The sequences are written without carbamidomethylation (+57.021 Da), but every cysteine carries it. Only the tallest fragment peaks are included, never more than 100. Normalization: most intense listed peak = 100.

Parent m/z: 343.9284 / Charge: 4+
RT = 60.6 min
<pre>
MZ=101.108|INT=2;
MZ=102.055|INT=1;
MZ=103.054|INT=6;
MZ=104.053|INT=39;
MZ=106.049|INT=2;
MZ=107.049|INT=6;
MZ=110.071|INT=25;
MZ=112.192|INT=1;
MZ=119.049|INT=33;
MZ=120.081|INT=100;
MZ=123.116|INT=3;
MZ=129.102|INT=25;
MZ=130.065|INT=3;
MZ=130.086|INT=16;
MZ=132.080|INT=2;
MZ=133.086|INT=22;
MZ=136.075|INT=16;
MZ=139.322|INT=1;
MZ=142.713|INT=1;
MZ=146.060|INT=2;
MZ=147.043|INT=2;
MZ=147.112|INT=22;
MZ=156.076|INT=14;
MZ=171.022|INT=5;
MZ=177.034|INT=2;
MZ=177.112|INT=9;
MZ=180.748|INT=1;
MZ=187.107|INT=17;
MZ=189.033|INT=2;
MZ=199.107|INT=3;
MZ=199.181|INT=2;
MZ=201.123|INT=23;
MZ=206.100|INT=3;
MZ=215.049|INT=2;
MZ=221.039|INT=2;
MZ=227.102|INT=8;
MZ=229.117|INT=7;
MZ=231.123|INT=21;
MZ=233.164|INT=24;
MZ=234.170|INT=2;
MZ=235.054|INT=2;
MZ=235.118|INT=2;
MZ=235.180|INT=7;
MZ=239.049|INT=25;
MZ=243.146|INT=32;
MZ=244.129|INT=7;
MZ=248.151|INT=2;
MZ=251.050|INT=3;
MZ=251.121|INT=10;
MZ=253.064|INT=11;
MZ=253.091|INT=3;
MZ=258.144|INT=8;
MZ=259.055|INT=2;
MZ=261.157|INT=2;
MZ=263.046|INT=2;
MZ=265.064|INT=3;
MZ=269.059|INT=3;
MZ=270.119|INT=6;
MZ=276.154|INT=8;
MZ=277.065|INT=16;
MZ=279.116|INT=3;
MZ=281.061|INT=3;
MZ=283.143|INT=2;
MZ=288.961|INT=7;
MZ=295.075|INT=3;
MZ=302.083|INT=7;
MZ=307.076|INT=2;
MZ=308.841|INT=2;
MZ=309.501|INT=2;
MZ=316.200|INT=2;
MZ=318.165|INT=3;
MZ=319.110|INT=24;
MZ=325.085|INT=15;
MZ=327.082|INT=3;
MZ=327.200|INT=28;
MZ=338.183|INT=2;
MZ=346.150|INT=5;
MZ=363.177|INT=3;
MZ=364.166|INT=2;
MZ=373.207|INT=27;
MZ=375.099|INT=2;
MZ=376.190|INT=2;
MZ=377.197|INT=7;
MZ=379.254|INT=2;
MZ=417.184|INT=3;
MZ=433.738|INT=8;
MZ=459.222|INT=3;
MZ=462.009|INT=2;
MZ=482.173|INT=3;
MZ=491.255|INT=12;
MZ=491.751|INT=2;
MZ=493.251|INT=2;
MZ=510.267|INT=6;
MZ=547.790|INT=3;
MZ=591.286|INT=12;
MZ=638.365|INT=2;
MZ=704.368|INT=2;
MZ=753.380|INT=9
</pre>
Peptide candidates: {"MFLDLDKHPEK": "very strong, 99%"}
Molecular formula: C62H97N15O18S
Calculated mass: 1371.6857 Da
Error: -0.9 ppm
Cleavages seen: 9 of 10
From protein: Small subunit processome component 20 homolog (UTP20, O75691)
Organism: Homo sapiens
Precursor neutral mass: 1371.684 Da
Order taken from the database: M1-F2
Interpreted peaks:
120.081	imm F
104.053	imm M
373.207	y3
129.102	y1-H2O
110.071	imm H
147.112	y1
187.107	y3++
130.086	y1-NH3
491.255	y8++
251.121	a2
753.380	y6
258.144	y2-H2O
276.154	y2
433.738	y7++
377.197	y6++
510.267	y4
547.790	y9++
279.116	b2
491.751	b8-H2O++
638.365	y5
101.108	imm K
102.055	imm E

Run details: In terms of species, the sample is from Homo sapiens. How were the ions fragmented? By HCD.